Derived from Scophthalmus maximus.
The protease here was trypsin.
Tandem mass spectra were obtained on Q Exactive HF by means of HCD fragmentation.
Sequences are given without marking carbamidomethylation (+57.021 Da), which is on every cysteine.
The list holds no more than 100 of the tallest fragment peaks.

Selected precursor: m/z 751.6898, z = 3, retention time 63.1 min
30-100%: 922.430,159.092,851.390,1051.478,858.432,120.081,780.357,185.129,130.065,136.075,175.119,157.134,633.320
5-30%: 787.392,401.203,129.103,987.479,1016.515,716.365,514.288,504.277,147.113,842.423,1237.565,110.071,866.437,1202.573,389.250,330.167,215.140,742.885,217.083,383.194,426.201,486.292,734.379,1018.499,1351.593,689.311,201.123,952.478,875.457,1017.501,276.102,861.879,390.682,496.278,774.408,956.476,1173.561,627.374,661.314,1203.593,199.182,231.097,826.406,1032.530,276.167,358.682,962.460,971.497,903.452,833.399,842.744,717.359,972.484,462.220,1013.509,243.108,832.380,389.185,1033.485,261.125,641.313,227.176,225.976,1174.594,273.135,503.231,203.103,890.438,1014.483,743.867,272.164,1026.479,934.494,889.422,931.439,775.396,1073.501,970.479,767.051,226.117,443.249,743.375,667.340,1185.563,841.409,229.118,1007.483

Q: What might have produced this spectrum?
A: LASEILM[Oxidation]QNWEAAM[Oxidation]EDLTR
Conf.: 99%

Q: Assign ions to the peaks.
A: a_2 157.134, imm. W 159.092, y_1 175.119, b_2 185.129, int(IL-CO) 199.182, int(DL-CO) 201.123, int(LT) 215.140, int(SE) 217.083, int(IL) 227.176, int(DL) 229.118, int(QN) 243.108, int(LM[Oxidation]) 261.125, b_3 272.164, int(M[Oxidation]Q) 276.102, y_2 276.167, int(SEI) 330.167, y_6-CH4SO^2+ 358.682, b_4-H2O 383.194, int(LM[Oxidation]Q) 389.185, y_3 389.250, y_6^2+ 390.682, b_4 401.203, y_7^2+ 426.201, int(SEIL) 443.249, a_5 486.292, b_5-H2O 496.278, int(LM[Oxidation]QN) 503.231, y_4 504.277, b_5 514.288, b_6 627.374, y_5 633.320, b_7 774.408, y_6 780.357, y_7-CH4SO 787.392, y_7 851.390, y_8-CH4SO 858.432, y_14-NH3^2+ 861.879, y_8 922.430, y_9-CH4SO 987.479, b_9 1016.515, y_9 1051.478, y_10-CH4SO 1173.561, a_10 1174.594, b_10-NH3 1185.563, b_10 1202.573, y_10 1237.565, y_11 1351.593

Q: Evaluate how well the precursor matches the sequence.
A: The calculated m/z equals 751.6890; accordingly, the error equals +1.0 ppm.

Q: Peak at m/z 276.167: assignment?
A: The m/z 276.167 peak is y_2, meaning the last 2 residues (TR), charge 1+.